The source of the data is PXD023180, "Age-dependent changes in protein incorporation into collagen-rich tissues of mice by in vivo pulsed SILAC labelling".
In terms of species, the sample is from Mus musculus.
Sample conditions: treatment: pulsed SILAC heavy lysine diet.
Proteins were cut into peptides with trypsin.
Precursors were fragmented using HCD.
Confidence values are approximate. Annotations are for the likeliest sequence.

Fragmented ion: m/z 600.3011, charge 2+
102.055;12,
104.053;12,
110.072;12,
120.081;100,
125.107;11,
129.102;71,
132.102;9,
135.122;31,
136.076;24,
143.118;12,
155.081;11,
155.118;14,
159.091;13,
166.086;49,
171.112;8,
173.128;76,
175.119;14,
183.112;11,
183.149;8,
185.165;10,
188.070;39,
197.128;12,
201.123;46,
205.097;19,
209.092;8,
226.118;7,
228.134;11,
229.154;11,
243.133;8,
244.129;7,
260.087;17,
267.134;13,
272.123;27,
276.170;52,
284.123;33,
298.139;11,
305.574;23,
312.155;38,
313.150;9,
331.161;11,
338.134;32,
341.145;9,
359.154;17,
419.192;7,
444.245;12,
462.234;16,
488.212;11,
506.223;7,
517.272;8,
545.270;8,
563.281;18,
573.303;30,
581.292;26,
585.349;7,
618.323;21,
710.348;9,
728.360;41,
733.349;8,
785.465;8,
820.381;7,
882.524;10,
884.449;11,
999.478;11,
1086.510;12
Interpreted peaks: 166.086 is y1 +F; 267.134 is y2 +T; 581.292 is y5 +KAD; 728.360 is y6 +F; 884.449 is y8 +GV; 999.478 is y9 +D; 1086.510 is y10 +S; 201.123 is b2 +LS; 563.281 is y5-H2O; 710.348 is y6-H2O; 183.112 is b2-H2O; 298.139 is b3-H2O; 173.128 is a2; 260.087 is int SDG; 272.123 is int DGV; 359.154 is int SDGV; 419.192 is int DGVF; 462.234 is int FKAD; 120.081 is imm(F)
Top hit: LSDGVFKADTF - 99%
PTMs: none; Molecular formula: C55H82N12O18; Monoisotopic mass: 1198.5870 Da; Error: +0.5 ppm; From protein: Prolargin (Prelp, Q9JK53); Residues: 203-213; Organism: Mus musculus; Neutral mass: 1198.588 Da